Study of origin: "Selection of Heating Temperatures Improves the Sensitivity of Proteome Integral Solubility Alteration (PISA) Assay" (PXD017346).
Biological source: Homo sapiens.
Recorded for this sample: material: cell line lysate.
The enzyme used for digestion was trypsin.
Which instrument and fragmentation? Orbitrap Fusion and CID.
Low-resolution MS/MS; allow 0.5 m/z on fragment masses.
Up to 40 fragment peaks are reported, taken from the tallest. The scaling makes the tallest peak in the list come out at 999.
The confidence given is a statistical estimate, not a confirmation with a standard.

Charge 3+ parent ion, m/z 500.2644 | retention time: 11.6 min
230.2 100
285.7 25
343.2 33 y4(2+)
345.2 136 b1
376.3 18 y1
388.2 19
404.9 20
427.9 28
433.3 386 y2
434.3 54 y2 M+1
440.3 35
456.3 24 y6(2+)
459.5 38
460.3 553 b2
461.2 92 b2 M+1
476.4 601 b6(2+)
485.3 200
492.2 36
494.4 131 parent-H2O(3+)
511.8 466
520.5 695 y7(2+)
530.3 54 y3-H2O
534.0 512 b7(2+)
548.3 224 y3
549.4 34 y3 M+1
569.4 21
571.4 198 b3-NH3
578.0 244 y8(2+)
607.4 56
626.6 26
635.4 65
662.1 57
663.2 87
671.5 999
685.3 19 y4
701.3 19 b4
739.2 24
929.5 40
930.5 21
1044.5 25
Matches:
* (tmt)-DDQLLDDGK(tmt) + a sodium ion in place of a proton (+21.982 Da) (site open) (very likely)
Protein's organism: Homo sapiens
Precursor neutral mass: 1497.771 Da